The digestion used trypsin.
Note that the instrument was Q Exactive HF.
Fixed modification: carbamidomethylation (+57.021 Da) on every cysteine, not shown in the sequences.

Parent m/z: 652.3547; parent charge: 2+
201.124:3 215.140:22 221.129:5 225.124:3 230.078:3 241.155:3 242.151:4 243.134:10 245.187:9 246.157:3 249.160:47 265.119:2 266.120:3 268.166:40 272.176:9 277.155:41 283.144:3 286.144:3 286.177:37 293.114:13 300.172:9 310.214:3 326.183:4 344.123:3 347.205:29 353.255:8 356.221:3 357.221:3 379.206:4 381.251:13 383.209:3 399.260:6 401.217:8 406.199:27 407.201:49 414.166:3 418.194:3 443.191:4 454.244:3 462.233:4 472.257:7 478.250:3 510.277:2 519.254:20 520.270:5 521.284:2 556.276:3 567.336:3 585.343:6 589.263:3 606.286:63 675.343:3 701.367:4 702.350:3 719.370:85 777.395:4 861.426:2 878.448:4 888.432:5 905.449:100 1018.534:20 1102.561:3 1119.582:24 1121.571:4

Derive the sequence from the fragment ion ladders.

The precursor ion (m/z 652.3547, charge 2+) has a neutral mass of 1302.695 Da.

Reading the y ions from the C-terminus, with water plus a proton (19.018) as the start:
y2 246.157: +227.139 = possibly A + R, or L/I + N, or Q + V
y3 347.205: +101.048 = T
y4 462.233: +115.028 = D
y5 519.254: +57.021 = G
y6 606.286: +87.032 = S
y7 719.370: +113.084 = L/I
y8 905.449: +186.079 = W
y9 1018.534: +113.085 = L/I
y10 1119.582: +101.048 = T
Interval from the last y ion to the full peptide (MH+): 184.12 = possibly A + L/I

b series | from N-terminus | start H+ (1.007):
b ion 286.177: +285.170 = a gap, left open
b ion 399.260: +113.083 = L/I
b ion 585.343: +186.083 = W

Sequence with mass gaps: {184.12}TLWLSGDT{227.139}. Each L may be isoleucine.

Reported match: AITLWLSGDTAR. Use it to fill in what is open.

184.12: AI, 184.121 by calculation
227.139: AR, 227.138 by calculation
Whole peptide: calculated 1302.693 Da, measured 1302.695.

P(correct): 0.99
What each peak is:
905.449 → y8
719.370 → y7
606.286 → y6
268.166 → b3-H2O
286.177 → b3
347.205 → y3
1119.582 → y10
215.140 → IT internal
519.254 → y5
1018.534 → y9
381.251 → b4-H2O
272.176 → LW-CO internal
300.172 → LW internal
401.217 → TLW internal
399.260 → b4
585.343 → b5
888.432 → y8-NH3
462.233 → y4
383.209 → TLW-H2O internal
1102.561 → y10-NH3
589.263 → y6-NH3
567.336 → b5-H2O
201.124 → LS internal
246.157 → y2
702.350 → y7-NH3